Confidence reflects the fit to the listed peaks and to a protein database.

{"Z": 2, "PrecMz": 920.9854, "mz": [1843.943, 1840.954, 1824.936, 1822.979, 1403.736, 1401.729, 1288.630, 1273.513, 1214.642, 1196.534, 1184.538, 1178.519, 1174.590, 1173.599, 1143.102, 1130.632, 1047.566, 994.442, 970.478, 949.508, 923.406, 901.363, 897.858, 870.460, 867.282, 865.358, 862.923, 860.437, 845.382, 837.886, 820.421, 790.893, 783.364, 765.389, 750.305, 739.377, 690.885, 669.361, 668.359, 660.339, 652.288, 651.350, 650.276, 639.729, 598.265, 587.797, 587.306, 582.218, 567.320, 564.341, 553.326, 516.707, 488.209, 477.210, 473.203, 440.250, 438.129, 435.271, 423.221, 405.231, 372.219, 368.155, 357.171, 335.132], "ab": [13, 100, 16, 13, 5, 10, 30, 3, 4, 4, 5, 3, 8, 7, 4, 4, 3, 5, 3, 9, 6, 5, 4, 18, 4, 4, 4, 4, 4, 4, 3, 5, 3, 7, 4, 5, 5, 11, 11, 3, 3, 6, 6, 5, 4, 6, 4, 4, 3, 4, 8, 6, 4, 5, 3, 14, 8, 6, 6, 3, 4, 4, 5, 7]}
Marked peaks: b4-17 = 423.221, y3 = 435.271, b4 = 440.250, b5 = 553.326, y9^2 = 587.306, b6 = 668.359, y12^2 = 765.389, y6 = 820.421, y14^2 = 870.460, y9 = 1173.599, y10 = 1288.630, y11 = 1401.729, parent = 1840.954
Best match: TPLQLDPQQEQQLFR - 0.99
Modified residues: none; Chemical formula: C81H129N23O26; Protein match: GAS2-like protein 1 (Gas2l1, Q8JZP9); Residues: 508-522; Residues the ladder does not order: P2-L3, P7-Q9, E10-Q12, L13-R15

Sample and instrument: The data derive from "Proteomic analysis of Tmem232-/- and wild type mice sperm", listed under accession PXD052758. The origin of the sample is Mus musculus. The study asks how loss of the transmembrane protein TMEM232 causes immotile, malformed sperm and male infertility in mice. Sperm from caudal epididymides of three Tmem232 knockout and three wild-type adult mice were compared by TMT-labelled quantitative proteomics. Sample conditions: material: sperm from caudal epididymis; time: 8 weeks old; multiplexed genotypes: Tmem232 knockout and wild type. Proteins were digested with trypsin. Acquisition was done on timsTOF Pro. The peak lists were processed by MaxQuant, which moves fragments of known charge to their 1+ m/z.